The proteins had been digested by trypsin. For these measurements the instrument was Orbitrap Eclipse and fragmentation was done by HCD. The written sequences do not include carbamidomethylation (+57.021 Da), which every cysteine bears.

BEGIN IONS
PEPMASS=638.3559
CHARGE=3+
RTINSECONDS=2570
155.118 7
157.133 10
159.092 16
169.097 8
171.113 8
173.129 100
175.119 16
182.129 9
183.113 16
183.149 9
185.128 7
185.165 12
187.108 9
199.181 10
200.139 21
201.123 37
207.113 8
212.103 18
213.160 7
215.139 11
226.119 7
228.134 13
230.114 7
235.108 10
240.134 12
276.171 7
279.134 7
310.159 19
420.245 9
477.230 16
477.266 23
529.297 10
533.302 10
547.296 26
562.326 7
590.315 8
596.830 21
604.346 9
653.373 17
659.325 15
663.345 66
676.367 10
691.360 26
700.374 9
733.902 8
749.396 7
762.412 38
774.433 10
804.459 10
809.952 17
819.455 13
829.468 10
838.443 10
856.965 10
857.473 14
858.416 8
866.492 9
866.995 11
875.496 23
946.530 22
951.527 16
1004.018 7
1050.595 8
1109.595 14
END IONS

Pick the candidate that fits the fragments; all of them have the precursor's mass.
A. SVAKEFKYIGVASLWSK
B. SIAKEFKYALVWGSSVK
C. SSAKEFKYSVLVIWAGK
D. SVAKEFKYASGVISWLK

Pick B, SIAKEFKYALVWGSSVK.

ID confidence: 99%
Identified fragments: {"157.133": "internal IA-CO", "159.092": "Imm-W", "169.097": "internal SV-H2O", "173.129": "a2+", "183.113": "b2-H2O+", "185.128": "internal IA", "185.165": "internal LV-CO", "187.108": "internal SV", "200.139": "internal AK", "201.123": "b2+", "207.113": "internal YA-CO", "213.160": "internal LV", "235.108": "internal YA", "276.171": "internal FK", "420.245": "y4+", "477.266": "y5+", "529.297": "b5+", "663.345": "y6+", "676.367": "b6+", "762.412": "y7+", "804.459": "b7+", "856.965": "y15++", "857.473": "y15++ isotope", "875.496": "y8+", "946.530": "y9+", "1109.595": "y10+"}